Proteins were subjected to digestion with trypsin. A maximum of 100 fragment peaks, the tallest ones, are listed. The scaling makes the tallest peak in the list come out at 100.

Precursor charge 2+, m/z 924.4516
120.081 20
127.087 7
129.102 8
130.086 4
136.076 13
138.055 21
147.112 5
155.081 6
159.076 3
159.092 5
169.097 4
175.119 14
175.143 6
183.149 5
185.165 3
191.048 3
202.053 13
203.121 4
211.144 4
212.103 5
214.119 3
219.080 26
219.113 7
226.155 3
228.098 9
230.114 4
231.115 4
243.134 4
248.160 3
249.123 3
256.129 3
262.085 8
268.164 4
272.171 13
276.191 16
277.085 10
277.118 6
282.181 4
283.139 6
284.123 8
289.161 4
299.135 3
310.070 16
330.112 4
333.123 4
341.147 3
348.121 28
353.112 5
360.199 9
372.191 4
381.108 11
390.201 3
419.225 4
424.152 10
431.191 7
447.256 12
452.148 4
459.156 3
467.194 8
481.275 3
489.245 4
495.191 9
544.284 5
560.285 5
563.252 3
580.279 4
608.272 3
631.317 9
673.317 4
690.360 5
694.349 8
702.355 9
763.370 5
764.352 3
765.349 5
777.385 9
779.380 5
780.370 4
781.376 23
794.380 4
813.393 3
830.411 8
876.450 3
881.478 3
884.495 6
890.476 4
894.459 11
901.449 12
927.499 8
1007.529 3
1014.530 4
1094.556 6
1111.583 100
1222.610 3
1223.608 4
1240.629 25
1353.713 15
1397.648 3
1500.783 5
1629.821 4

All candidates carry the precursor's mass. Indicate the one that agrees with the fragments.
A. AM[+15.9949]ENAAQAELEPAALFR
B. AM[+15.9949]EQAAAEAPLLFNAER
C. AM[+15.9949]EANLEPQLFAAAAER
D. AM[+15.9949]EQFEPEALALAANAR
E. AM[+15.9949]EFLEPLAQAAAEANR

Option E, AM[+15.9949]EFLEPLAQAAAEANR. How many b and y ions does each candidate match? 5 for A, 6 for B, 5 for C, 6 for D and 19 for E.

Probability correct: 99%
Explained peaks:
imm(F): 120.081
b2-CH4SO: 155.081
y1: 175.119
int PL-CO: 183.149
int PL: 211.144
int AAA: 214.119
b2: 219.080
int LE: 243.134
int EF-CO: 249.123
int M[+15.9949]E: 277.085
int EF: 277.118
int PLA: 282.181
b3-CH4SO: 284.123
y2: 289.161
b3-H2O: 330.112
b3: 348.121
y3: 360.199
int EFL-H2O: 372.191
int EFL: 390.201
int M[+15.9949]EF: 424.152
b4-CH4SO: 431.191
a4: 467.194
int PLAQA: 481.275
y4: 489.245
b4: 495.191
y5: 560.285
a5: 580.279
b5: 608.272
y6: 631.317
b6-CH4SO: 673.317
y7: 702.355
y8-NH3: 813.393
y8: 830.411
y9: 901.449
y10: 1014.530
y11-NH3: 1094.556
y11: 1111.583
y12-H2O: 1222.610
y12-NH3: 1223.608
y12: 1240.629
y13: 1353.713
y14: 1500.783
y15: 1629.821